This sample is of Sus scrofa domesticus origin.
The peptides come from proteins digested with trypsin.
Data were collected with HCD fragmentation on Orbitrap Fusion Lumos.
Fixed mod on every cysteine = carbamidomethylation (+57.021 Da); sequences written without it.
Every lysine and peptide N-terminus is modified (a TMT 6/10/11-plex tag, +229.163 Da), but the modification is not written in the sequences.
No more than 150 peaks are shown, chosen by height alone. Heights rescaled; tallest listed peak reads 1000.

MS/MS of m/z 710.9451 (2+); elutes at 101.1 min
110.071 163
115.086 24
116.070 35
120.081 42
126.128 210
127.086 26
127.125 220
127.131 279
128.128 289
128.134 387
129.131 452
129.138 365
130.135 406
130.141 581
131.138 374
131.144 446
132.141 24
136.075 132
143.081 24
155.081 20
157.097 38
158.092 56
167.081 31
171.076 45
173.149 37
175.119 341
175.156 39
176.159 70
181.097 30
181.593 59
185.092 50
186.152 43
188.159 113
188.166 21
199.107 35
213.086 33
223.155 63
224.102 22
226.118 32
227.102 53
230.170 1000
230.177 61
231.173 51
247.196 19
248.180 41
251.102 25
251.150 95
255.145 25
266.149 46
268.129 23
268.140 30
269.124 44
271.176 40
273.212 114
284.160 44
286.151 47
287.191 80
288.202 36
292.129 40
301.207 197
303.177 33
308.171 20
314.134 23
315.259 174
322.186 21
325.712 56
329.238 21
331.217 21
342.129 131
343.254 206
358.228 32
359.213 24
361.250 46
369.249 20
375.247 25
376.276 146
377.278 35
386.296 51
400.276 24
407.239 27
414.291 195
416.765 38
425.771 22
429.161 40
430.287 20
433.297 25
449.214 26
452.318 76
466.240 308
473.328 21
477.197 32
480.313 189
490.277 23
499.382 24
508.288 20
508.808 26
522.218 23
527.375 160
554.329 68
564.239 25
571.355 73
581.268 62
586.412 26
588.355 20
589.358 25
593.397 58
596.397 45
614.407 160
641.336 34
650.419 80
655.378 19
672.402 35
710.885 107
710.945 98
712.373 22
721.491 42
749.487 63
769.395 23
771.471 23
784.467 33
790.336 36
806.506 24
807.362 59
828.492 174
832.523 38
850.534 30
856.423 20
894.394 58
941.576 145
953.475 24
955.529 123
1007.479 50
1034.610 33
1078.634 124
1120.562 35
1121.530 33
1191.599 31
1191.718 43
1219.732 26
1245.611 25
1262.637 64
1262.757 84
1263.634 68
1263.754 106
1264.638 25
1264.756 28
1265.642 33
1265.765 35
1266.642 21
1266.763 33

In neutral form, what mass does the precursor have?
1419.876 Da; that is (m/z − 1.00728) times 2.

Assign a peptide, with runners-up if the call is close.
LHLGVTPSVIR
ID confidence: 99%

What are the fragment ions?
230.17 [whole tag]; 130.14 [tag reporter]; 129.13 [tag reporter]; 131.14 [tag reporter]; 130.14 [tag reporter]; 128.13 [tag reporter]; 131.14 [tag reporter]; 129.14 [tag reporter]; 175.12 [y1]; 128.13 [tag reporter]; 127.13 [tag reporter]; 127.13 [tag reporter]; 126.13 [tag reporter]; 343.25 [b1]; 480.31 [b2]; 828.49 [y8]; 315.26 [a1]; 110.07 [Imm-H]; 941.58 [y9]; 1078.63 [y10]; 710.95 [precursor++]; 650.42 [b4]; 452.32 [a2]; 571.36 [y5]; 554.33 [y5-NH3]; 749.49 [b5]; 593.40 [b3]; 158.09 [y1-NH3]; 231.17 [whole tag iso1]; 266.15 [PSV-H2O internal]; 284.16 [PSV internal]; 721.49 [a5]; 271.18 [y2-NH3]; 416.77 [b6-H2O++]; 832.52 [b6-H2O]; 288.20 [y2]; 672.40 [y6]; 1034.61 [b8]; 850.53 [b6]; 407.24 [HLGV internal]; 508.81 [b8-H2O++]; 375.25 [b5++]; 132.14 [tag reporter iso1]; 771.47 [y7]; 425.77 [b6++]; 308.17 [HLG internal]; 655.38 [y6-NH3]

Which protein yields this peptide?
Tripeptidyl-peptidase 1 (TPP1, A0A4X1SI30), residues 206 to 216 (not unique: other genes encoding it, 1).